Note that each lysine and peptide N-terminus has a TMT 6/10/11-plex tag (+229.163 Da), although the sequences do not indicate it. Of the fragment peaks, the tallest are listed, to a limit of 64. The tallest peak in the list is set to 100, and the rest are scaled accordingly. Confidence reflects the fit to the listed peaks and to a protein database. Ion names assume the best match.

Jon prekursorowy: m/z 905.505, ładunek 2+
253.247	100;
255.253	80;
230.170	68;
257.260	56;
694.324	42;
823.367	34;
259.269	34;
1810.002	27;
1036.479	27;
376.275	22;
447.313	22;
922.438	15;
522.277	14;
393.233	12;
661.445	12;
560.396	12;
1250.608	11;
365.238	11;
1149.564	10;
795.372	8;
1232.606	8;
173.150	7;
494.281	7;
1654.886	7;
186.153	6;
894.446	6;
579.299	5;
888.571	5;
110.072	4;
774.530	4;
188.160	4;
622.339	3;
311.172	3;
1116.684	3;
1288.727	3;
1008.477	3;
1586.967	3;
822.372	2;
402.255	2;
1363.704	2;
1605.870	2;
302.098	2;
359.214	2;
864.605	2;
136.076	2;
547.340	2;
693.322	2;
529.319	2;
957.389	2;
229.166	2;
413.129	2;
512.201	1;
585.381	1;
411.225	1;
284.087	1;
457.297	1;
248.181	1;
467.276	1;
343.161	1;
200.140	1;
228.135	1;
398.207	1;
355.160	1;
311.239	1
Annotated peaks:
immonium Y	136.076
cleaved tag	230.170
int EGD-H2O	284.087
int EGD	302.098
int EVN	343.161
a1	365.238
y1	376.275
b1	393.233
y2	447.313
a2	494.281
b2	522.277
y3	560.396
b3	579.299
y4	661.445
b4	694.324
y5	774.530
a5	795.372
b5	823.367
y6	888.571
a6	894.446
b6	922.438
a7	1008.477
b7	1036.479
y8	1116.684
b8	1149.564
b9-H2O	1232.606
b9	1250.608
y10	1288.727
b10	1363.704
precursor	1810.002
Match: YEGDEVNLTIAK (prob. 99%)
Molecular formula: C75[13C]8H134N16[15N]2O26
Explained intensity: 54%
Bonds covered: 11 of 11
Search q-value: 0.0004
Taxon: Pisum sativum
Residues the ladder does not order: none

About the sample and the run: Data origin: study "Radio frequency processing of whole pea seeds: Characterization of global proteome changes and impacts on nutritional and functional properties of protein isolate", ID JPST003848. The analysed material came from Lathyrus oleraceus subsp. oleraceus. Digestion enzyme: trypsin. The instrument used was Q Exactive.